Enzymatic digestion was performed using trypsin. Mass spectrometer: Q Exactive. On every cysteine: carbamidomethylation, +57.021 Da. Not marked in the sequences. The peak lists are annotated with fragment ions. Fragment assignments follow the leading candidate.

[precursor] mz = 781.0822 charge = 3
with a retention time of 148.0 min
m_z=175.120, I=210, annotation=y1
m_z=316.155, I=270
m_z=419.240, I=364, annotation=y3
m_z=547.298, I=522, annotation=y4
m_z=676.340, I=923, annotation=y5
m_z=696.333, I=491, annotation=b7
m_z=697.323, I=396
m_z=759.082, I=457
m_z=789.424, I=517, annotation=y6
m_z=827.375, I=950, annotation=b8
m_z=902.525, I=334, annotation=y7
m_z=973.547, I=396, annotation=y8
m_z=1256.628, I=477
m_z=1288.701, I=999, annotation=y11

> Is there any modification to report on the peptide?
No modification to report.

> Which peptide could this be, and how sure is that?
HGETGTIMLISDLALLEQPFR
Est. probability: 0.99
Alternatives: none

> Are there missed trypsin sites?
It has none.

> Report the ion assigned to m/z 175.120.
m/z 175.120 is identified as y1, representing the last residue (R), charge 1+.

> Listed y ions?
y1, y3, y4, y5, y6, y7, y8 and y11.